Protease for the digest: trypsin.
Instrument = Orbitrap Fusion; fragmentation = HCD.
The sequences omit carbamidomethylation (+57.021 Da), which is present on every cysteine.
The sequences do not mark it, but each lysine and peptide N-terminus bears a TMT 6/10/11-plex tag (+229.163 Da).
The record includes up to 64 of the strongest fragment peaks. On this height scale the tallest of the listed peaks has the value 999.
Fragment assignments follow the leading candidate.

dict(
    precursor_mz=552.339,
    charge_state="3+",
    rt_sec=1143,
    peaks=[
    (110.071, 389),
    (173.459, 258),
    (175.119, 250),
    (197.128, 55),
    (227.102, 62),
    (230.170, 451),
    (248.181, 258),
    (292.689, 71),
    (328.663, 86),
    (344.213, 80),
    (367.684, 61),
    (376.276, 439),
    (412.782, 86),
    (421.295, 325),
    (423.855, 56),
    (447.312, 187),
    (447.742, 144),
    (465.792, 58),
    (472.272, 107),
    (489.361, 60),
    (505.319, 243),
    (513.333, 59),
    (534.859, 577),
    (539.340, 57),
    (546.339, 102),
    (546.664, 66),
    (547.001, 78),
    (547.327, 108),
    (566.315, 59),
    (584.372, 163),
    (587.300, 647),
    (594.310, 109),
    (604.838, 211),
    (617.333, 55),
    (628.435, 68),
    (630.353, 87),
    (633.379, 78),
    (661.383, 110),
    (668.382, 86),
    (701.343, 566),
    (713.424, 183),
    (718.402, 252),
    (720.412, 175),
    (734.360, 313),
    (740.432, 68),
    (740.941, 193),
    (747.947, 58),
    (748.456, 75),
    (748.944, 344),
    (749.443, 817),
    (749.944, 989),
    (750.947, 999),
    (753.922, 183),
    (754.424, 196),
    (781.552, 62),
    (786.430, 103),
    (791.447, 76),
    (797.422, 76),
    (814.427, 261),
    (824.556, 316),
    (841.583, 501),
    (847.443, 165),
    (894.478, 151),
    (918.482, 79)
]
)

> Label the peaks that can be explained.
175.119 (y1+) | 841.583 (y5+) | 421.295 (y5++) | 534.859 (y7++) | 344.213 (b2+) | 472.272 (b3+) | 587.300 (b4+) | 701.343 (b5+) | 814.427 (b6+) | 628.435 (y3-NH3+) | 824.556 (y5-NH3+) | 412.782 (y5-NH3++) | 786.430 (a6+) | 546.339 (prec-H2O+++) | 546.664 (prec-NH3+++) | 230.170 (cleaved tag) | 547.001 (prec-NH3+++ isotope)

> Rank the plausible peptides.
GGQDNIPVLKR
Reliability: very high
Not ruled out: none close

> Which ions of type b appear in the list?
b2, b3, b4, b5 and b6.

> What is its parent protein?
Sodium/potassium-transporting ATPase subunit alpha-3 (ATP1A3, P13637), residues 425 to 435.

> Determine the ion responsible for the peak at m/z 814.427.
mz=814.427; ion=b6+; description=the first 6 residues (GGQDNI), charge 1+

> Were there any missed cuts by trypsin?
Yes, 1; the enzyme did not cut after K10.